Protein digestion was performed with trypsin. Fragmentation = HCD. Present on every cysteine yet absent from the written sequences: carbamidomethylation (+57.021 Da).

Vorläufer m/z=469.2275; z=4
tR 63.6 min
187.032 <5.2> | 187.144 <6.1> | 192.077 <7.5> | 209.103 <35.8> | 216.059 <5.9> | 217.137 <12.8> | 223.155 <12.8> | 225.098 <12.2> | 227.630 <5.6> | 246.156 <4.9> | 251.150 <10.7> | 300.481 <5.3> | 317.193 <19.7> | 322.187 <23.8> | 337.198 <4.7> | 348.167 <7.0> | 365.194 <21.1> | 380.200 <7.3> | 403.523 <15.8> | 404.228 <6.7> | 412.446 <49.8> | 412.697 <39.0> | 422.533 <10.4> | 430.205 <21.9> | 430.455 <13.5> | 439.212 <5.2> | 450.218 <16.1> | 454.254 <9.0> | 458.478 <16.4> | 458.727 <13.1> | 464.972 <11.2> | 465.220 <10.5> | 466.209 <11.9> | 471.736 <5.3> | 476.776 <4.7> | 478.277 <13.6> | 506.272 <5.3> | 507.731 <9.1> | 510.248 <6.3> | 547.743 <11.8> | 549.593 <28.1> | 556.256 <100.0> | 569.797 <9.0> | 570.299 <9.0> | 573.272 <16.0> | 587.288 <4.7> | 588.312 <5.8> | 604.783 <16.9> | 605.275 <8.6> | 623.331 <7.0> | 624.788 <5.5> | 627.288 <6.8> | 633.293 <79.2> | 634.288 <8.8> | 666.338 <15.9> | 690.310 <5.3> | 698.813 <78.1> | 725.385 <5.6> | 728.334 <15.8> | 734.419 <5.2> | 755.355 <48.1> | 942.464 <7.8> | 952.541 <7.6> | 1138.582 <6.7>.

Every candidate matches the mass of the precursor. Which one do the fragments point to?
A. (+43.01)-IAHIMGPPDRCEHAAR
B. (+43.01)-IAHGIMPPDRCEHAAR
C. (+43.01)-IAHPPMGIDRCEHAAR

(+43.01)-IAHIMGPPDRCEHAAR, labeled A. Counting the matched b and y ions gives 20 for A, 15 for B and 12 for C.

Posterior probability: 99%
Peak labels:
ion	m/z
internal-AH	209.103
internal-HI-CO	223.155
y4++	227.630
y2	246.156
internal-HI	251.150
y7+++	300.481
y3	317.193
internal-AHI	322.187
a3	337.198
b3	365.194
y10+++	403.523
y14++++	412.446
y14++++ 13C	412.697
y11+++	422.533
y15++++	430.205
y15++++ 13C	430.455
internal-HIMG	439.212
y7++	450.218
y4	454.254
precursor-NH3++++	464.972
precursor-NH3++++ 13C	465.220
y12+++	466.209
b4	478.277
y8++	507.731
y9-NH3++	547.743
y14+++	549.593
y9++	556.256
y15+++	573.272
y10++	604.783
y11++	633.293
b6	666.338
y12++	698.813
y13++	755.355